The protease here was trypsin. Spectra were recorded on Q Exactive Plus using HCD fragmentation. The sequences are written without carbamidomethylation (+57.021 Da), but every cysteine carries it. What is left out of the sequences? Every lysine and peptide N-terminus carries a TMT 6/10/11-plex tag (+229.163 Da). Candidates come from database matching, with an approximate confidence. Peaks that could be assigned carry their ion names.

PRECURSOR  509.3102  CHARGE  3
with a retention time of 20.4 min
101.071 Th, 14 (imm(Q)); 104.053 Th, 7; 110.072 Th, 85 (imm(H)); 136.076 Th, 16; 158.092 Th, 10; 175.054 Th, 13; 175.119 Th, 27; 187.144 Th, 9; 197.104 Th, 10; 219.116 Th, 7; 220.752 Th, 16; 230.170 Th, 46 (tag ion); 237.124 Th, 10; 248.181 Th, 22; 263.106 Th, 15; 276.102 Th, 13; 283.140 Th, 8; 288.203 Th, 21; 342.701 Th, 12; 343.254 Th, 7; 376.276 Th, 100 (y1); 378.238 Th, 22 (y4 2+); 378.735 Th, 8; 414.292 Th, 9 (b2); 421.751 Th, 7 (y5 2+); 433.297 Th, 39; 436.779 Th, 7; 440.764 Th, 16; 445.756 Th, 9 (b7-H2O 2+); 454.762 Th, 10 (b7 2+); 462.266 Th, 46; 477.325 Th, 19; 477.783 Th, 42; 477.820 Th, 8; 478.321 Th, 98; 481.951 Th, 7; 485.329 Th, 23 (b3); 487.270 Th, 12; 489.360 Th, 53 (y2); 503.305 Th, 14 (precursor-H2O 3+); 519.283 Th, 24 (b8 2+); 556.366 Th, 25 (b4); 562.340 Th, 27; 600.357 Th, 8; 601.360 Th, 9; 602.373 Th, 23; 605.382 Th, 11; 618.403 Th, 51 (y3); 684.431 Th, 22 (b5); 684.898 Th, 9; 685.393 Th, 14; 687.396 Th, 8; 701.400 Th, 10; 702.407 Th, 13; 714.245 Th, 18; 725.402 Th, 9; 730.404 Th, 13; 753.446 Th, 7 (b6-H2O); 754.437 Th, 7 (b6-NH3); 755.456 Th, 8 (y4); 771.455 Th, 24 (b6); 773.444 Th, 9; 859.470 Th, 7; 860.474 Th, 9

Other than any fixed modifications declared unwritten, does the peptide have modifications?
No modification to report.

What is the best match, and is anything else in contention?
* ALAAQSHELK 98%

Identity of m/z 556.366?
The ion at m/z 556.366 is b4, corresponding to the first 4 residues (ALAA), charge 1+.

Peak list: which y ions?
y1, y2, y3, y4 and y5.

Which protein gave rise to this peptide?
HAMP domain-containing histidine kinase (DQK91_19350, A0A6P1ZAV0), residues 14 to 23.